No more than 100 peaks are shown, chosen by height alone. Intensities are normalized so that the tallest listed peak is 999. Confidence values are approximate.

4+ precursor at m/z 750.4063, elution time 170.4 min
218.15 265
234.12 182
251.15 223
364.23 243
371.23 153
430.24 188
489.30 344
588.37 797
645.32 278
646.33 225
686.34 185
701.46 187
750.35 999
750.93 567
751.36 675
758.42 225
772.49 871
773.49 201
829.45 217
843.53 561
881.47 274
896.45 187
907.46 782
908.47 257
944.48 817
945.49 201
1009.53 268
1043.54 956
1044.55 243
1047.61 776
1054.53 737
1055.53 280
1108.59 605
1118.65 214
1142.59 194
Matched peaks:
218.15  y2
489.30  y5
588.37  y6
701.46  y7
772.49  y8
843.53  y9
1047.61  y11
1118.65  y12
251.15  b2
364.23  b3
907.46  b8
1054.53  b9
896.45  b18-H2O²⁺
371.23  int ALVS
773.49  y8 M+1
908.47  b8 M+1
1055.53  b9 M+1
Possible identities:
  LHIVSENNFPTAAGLASSAAGFAALVSAIAK	90%
Chemical formula: C135H216N36O41 | Error: +1.2 ppm | Bonds covered: 12 of 30 | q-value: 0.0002 | Protein: Diphosphomevalonate decarboxylase (MVD1, P32377) | Position in protein: 104-134 | Measured neutral mass: 2997.596 Da | Residues whose order the peaks leave open: L1-H2, V4-N8, P10-A19, G21-F22, S27-I29, A30-K31

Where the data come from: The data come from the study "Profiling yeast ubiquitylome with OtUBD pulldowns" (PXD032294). This one is from Saccharomyces cerevisiae. Sample details: material: whole cell lysate, affinity pulldown eluate; medium: YPD; time: mid-exponential phase. Proteolytic enzyme: trypsin. Spectra were acquired on Q Exactive.